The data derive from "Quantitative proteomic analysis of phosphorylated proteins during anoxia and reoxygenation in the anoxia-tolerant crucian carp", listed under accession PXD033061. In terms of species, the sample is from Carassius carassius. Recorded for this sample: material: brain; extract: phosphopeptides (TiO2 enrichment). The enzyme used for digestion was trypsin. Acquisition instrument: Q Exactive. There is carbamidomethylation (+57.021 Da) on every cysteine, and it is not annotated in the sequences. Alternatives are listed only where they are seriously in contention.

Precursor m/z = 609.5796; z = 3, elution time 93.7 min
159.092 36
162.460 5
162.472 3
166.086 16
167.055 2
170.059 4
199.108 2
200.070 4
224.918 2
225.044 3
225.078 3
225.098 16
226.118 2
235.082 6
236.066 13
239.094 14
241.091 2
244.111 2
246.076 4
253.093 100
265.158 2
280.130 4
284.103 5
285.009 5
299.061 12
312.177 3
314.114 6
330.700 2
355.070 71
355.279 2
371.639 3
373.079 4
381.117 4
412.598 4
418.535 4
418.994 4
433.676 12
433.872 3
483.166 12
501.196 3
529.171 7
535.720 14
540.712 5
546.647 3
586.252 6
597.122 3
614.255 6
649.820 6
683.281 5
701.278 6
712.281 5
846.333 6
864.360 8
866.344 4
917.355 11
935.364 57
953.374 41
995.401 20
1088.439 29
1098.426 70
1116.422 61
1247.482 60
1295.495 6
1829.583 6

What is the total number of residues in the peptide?
The peptide is 14 residues long.

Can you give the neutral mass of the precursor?
1825.717 Da, found by subtracting 1.00728 from the m/z and multiplying the difference by 3.

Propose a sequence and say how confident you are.
DHPESYHSYMWNNF (near certain)

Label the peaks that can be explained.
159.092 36 imm. W
162.460 5 n/a
162.472 3 n/a
166.086 16 y1
167.055 2 n/a
170.059 4 n/a
199.108 2 n/a
200.070 4 n/a
224.918 2 n/a
225.044 3 n/a
225.078 3 n/a
225.098 16 a2
226.118 2 n/a
235.082 6 b2-18
236.066 13 n/a
239.094 14 n/a
241.091 2 n/a
244.111 2 n/a
246.076 4 n/a
253.093 100 b2
265.158 2 n/a
280.130 4 y2
284.103 5 n/a
285.009 5 n/a
299.061 12 n/a
312.177 3 n/a
314.114 6 n/a
330.700 2 n/a
355.070 71 n/a
355.279 2 n/a
371.639 3 n/a
373.079 4 n/a
381.117 4 n/a
412.598 4 n/a
418.535 4 n/a
418.994 4 n/a
433.676 12 b7^2+
433.872 3 n/a
483.166 12 n/a
501.196 3 n/a
529.171 7 n/a
535.720 14 n/a
540.712 5 n/a
546.647 3 n/a
586.252 6 n/a
597.122 3 n/a
614.255 6 PESYH internal
649.820 6 n/a
683.281 5 n/a
701.278 6 n/a
712.281 5 n/a
846.333 6 n/a
864.360 8 n/a
866.344 4 b7
917.355 11 n/a
935.364 57 b8-18
953.374 41 b8
995.401 20 n/a
1088.439 29 a9
1098.426 70 n/a
1116.422 61 b9
1247.482 60 b10
1295.495 6 n/a
1829.583 6 n/a